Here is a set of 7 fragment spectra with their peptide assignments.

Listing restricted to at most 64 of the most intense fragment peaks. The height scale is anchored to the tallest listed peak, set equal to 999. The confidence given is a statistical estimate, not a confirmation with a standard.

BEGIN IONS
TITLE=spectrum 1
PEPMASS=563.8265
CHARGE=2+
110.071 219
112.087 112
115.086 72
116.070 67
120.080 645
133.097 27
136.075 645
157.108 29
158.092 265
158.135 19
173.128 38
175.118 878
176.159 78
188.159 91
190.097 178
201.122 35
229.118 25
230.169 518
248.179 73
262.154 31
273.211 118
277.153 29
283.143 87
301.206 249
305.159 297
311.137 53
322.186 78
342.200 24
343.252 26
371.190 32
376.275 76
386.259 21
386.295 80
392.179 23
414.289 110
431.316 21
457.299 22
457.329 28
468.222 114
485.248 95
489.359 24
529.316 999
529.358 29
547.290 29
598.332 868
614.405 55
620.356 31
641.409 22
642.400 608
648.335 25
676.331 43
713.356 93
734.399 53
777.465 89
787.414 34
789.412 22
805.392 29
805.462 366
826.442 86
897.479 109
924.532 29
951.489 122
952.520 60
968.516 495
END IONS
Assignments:
- 112.087: immonium R-17
- 120.080: immonium F
- 136.075: immonium Y
- 157.108: y(1)-18
- 158.092: y(1)-17
- 175.118: y(1)
- 201.122: int. ID-28
- 229.118: int. ID
- 230.169: cleaved tag
- 273.211: a(1)
- 277.153: int. IY
- 283.143: int. YF-28
- 301.206: b(1)
- 305.159: y(2)-17
- 311.137: int. YF
- 322.186: y(2)
- 342.200: int. IDI
- 386.295: a(2)
- 392.179: int. DIY
- 414.289: b(2)
- 468.222: y(3)-17
- 485.248: y(3)
- 529.316: b(3)
- 598.332: y(4)
- 614.405: a(4)
- 642.400: b(4)
- 713.356: y(5)
- 777.465: a(5)
- 805.462: b(5)
- 826.442: y(6)
Suggested sequence: (+229.16)-AIDIYFR
Confidence in the match: 99%

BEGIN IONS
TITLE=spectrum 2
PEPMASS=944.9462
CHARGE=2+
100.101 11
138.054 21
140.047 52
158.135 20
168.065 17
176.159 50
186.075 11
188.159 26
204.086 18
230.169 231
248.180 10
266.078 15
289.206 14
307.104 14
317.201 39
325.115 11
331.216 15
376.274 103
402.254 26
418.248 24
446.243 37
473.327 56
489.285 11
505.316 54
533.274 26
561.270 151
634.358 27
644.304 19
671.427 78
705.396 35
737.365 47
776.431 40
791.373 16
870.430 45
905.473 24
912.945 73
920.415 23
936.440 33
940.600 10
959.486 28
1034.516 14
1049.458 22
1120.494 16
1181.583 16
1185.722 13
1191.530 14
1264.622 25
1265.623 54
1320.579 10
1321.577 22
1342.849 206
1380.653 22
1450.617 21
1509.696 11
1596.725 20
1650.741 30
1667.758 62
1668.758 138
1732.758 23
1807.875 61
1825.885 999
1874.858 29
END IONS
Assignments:
- 230.169: cleaved tag
- 289.206: a(1)
- 317.201: b(1)
- 376.274: y(1)
- 418.248: a(2)
- 446.243: b(2)
- 505.316: y(2)
- 533.274: a(3)
- 561.270: b(3)
- 634.358: y(3)
- 644.304: b(4)-64
- 705.396: y(4)
- 776.431: y(5)
- 791.373: b(5)-64
- 905.473: y(6)
- 912.945: precursor-64^2
- 920.415: b(6)-64
- 936.440: precursor-17^2
- 1034.516: y(7)
- 1049.458: b(7)-64
- 1120.494: b(8)-64
- 1181.583: y(8)
- 1191.530: b(9)-64
- 1264.622: y(9)-64
- 1320.579: b(10)-64
Suggested sequence: (+229.16)-SEDM(+15.99)FEEAAEEK(+229.16)
Confidence in the match: 99%

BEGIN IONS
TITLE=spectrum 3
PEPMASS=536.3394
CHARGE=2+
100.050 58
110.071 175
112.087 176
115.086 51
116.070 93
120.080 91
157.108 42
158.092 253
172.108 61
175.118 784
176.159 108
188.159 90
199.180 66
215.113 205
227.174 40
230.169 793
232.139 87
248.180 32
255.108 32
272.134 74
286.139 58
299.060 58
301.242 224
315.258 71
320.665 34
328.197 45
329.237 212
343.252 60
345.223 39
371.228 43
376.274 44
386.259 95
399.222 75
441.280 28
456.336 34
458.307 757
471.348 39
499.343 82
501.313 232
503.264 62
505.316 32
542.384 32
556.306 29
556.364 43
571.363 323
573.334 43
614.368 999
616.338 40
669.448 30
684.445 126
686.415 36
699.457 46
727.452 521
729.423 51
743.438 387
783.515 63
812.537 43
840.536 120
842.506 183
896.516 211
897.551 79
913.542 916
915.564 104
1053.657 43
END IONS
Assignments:
- 112.087: immonium R-17
- 157.108: y(1)-18
- 158.092: y(1)-17
- 175.118: y(1)
- 230.169: cleaved tag
- 272.134: y(2)-17
- 315.258: a(1)
- 343.252: b(1)
- 456.336: b(2)
- 501.313: y(4)
- 571.363: b(3)
- 616.338: y(5)
- 684.445: b(4)
- 729.423: y(6)
- 783.515: b(5)
- 897.551: b(6)
Suggested sequence: (+229.16)-ILDIVNR
Confidence in the match: 99%

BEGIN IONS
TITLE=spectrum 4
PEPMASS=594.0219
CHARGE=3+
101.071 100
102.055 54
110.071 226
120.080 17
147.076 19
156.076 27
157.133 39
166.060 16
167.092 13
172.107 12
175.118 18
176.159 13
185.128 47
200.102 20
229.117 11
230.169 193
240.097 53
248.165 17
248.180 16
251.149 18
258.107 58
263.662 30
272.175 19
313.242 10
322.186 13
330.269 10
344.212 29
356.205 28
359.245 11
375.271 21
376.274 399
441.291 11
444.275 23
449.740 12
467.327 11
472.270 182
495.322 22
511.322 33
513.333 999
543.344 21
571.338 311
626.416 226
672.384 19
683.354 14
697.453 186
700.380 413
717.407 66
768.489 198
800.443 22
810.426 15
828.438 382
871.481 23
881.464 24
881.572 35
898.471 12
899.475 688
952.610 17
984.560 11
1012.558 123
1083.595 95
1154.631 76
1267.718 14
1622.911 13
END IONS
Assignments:
- 101.071: immonium Q
- 102.055: immonium E
- 110.071: immonium H
- 157.133: int. AL-28
- 172.107: int. QA-28
- 185.128: int. AL
- 200.102: int. QA
- 229.117: int. VE
- 230.169: cleaved tag
- 240.097: int. EQ-18
- 251.149: int. IH
- 258.107: int. EQ
- 322.186: int. AIH
- 344.212: b(1)
- 359.245: y(1)-17
- 376.274: y(1)
- 441.291: y(6)^2
- 444.275: a(2)
- 472.270: b(2)
- 495.322: y(2)-18
- 513.333: y(2)
- 543.344: a(3)
- 571.338: b(3)
- 626.416: y(3)
- 672.384: a(4)
- 683.354: b(4)-17
- 697.453: y(4)
- 700.380: b(4)
- 768.489: y(5)
- 800.443: a(5)
- 810.426: b(5)-18
- 828.438: b(5)
- 871.481: a(6)
- 881.464: b(6)-18
- 881.572: y(6)
- 899.475: b(6)
- 952.610: y(7)
- 984.560: a(7)
- 1012.558: b(7)
- 1083.595: b(8)
- 1154.631: b(9)
- 1267.718: b(10)
Suggested sequence: (+229.16)-NQVEQALAAIHK(+229.16)
Confidence in the match: 99%

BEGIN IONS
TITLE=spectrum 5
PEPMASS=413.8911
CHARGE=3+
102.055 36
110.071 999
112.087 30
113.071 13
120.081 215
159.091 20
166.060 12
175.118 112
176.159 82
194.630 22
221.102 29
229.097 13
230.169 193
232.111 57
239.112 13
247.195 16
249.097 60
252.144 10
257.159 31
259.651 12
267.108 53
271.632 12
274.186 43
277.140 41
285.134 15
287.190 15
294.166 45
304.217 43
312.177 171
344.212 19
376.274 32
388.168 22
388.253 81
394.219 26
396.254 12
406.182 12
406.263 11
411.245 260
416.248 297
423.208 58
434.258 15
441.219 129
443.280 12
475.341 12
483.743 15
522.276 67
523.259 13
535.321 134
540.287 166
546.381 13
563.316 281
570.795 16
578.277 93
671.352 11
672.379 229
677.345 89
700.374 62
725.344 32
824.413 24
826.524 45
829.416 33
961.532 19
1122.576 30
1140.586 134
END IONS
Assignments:
- 102.055: immonium E
- 110.071: immonium H
- 112.087: immonium R-17
- 120.081: immonium F
- 159.091: immonium W
- 230.169: cleaved tag
- 239.112: int. HE-28
- 249.097: int. HE-18
- 257.159: y(2)-17
- 267.108: int. HE
- 274.186: y(2)
- 285.134: int. FH
- 294.166: int. HR
- 388.253: a(1)
- 394.219: y(3)-17
- 411.245: y(3)
- 416.248: b(1)
- 423.208: int. EHR
- 483.743: b(5)^2
- 522.276: y(4)-18
- 523.259: y(4)-17
- 535.321: a(2)
- 540.287: y(4)
- 563.316: b(2)
- 672.379: a(3)
- 677.345: y(5)
- 700.374: b(3)
- 824.413: y(6)
- 829.416: b(4)
- 1122.576: b(6)
Suggested sequence: (+229.16)-WFHEHRV
Confidence in the match: 99%

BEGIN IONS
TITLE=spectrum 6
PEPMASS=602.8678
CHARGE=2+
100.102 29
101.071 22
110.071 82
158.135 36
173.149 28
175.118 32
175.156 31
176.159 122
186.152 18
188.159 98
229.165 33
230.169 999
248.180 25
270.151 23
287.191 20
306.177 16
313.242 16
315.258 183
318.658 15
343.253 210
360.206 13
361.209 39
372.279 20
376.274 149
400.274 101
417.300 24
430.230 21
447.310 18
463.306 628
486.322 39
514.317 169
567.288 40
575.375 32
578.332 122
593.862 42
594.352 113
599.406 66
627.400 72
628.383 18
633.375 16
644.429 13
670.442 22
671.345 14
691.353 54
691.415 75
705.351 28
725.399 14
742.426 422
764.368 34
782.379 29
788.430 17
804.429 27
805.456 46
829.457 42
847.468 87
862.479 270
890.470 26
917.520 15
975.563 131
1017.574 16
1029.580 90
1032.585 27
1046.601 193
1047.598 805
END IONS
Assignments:
- 230.169: cleaved tag
- 315.258: a(1)
- 343.253: b(1)
- 372.279: a(2)
- 376.274: y(1)
- 400.274: b(2)
- 463.306: y(2)
- 486.322: a(3)
- 514.317: b(3)
- 578.332: y(3)
- 593.862: precursor-18^2
- 594.352: precursor-17^2
- 599.406: a(4)
- 627.400: b(4)
- 691.415: y(4)
- 725.399: b(5)-17
- 742.426: b(5)
- 788.430: y(5)-17
- 805.456: y(5)
- 829.457: b(6)
- 862.479: y(6)
Suggested sequence: (+229.16)-LGNLDSK(+229.16)
Confidence in the match: 99%

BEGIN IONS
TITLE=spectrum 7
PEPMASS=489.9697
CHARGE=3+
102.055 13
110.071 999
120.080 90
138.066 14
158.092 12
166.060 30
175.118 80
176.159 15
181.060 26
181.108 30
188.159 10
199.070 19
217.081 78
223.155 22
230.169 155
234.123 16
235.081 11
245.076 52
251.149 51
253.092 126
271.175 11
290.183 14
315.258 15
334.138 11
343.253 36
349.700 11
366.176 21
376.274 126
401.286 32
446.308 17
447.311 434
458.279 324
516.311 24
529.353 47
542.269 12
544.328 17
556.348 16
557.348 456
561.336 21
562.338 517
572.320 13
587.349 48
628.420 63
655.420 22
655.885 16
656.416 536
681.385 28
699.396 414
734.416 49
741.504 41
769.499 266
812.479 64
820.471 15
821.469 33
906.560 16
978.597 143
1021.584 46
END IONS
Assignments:
- 110.071: immonium H
- 223.155: int. LH-28
- 230.169: cleaved tag
- 251.149: int. LH
- 253.092: int. HD
- 315.258: a(1)
- 343.253: b(1)
- 366.176: int. LHD
- 376.274: y(1)
- 447.311: y(2)
- 458.279: b(2)
- 529.353: a(3)
- 544.328: y(3)-18
- 557.348: b(3)
- 562.338: y(3)
- 628.420: a(4)
- 656.416: b(4)
- 681.385: y(4)-18
- 699.396: y(4)
- 741.504: a(5)
- 769.499: b(5)
- 812.479: y(5)
- 906.560: b(6)
- 1021.584: b(7)
Suggested sequence: (+229.16)-LDVVLHDAK(+229.16)
Confidence in the match: 99%

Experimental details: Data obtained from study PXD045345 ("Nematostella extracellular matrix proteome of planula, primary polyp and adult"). Species of origin: Nematostella vectensis. Enzyme used for proteolysis: trypsin. Data were collected on Q Exactive.